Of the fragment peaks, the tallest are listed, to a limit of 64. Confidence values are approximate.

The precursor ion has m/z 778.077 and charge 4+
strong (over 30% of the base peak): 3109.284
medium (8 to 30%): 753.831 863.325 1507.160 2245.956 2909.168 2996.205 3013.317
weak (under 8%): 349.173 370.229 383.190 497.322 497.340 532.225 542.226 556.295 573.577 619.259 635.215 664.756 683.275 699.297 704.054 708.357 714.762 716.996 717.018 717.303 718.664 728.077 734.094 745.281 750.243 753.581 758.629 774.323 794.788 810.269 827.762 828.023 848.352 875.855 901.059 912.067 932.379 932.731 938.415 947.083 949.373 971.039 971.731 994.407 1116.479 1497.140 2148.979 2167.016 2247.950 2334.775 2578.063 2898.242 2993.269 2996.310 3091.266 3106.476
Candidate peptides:
* ISDSESEDPPRHQAS(+79.97)DS(+79.97)ENEELPKPR [probable]
Modified residues: phosphorylation on S15 and phosphorylation on S17
Organism: Homo sapiens
Residues whose order the peaks leave open: D3-E5, E7-D8, P10-S17, E18-E20, E21-L22, P23-R26
Fragment ions: 497.322 = y4, 370.229 = y6++, 556.295 = y9++, 717.303 = y17+++, 2578.063 = y21, 2909.168 = y24, 2996.205 = y25, 532.225 = b5, 619.259 = b6, 863.325 = b8, 2148.979 = y18-H3PO4, 2898.242 = y25-H3PO4, 753.581 = precursor-H3PO4++++, 3109.284 = precursor, 753.831 = precursor-H3PO4++++ iso1

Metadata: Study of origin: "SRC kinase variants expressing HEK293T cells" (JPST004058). Material from Homo sapiens was analysed. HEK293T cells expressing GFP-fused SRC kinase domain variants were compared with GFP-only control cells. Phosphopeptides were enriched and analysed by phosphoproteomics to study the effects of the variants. Conditions of this sample: strain: HEK293T; material: cell lysate; extract: TiO2 phosphopeptide enrichment; genotype: GFP only (control). The digesting enzyme was trypsin.